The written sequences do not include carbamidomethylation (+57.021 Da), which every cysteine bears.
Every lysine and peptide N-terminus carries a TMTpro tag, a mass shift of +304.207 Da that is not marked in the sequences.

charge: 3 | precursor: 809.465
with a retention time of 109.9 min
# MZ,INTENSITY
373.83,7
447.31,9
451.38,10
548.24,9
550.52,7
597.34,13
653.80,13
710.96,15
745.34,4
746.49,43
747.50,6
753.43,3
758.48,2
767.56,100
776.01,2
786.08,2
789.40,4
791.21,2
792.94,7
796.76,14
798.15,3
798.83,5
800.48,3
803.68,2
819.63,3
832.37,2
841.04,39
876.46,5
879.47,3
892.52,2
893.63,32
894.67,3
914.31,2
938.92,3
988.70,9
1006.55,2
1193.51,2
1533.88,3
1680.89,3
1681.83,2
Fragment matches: 451.38 y1 +K, 550.52 y2 +V, 746.49 y4 +PV, 373.83 y4++, 893.63 y5 +F, 447.31 y5++, 548.24 b7++, 1193.51 b8 +V, 597.34 b8++, 653.80 b9++ +L, 710.96 b10++ +N, 1533.88 b11 +I, 767.56 b11++, 1680.89 b12 +F, 841.04 b12++, 938.92 b14++ +PV, 988.70 b15++ or y6-H2O, 803.68 precursor-H2O+++, 747.50 y4 M+1, 894.67 y5 M+1, 1681.83 b12 M+1
Peptide call: PAFTEEDVLNIFPVVK (0.90)
Modifications: only the fixed ones
Formula: C102[13C]14H182N20[15N]4O31
Calculated monoisotopic mass: 2425.3754 Da
Cleavages seen: 8 of 15
Precursor neutral mass: 2425.373 Da

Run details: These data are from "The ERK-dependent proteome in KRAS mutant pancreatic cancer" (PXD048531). The sample material stems from Homo sapiens. Experimental condition: material: cultured cells; health: pancreatic ductal adenocarcinoma (KRAS mutant); extract: total peptides (global proteome); multiplexed conditions: SCH772984 1 uM vs vehicle (DMSO), 1 h and 24 h; fraction: 15. The digesting enzyme was trypsin. Instrument: Orbitrap Fusion Lumos (fragmentation by CID). Fragment m/z values are accurate only to about 0.5.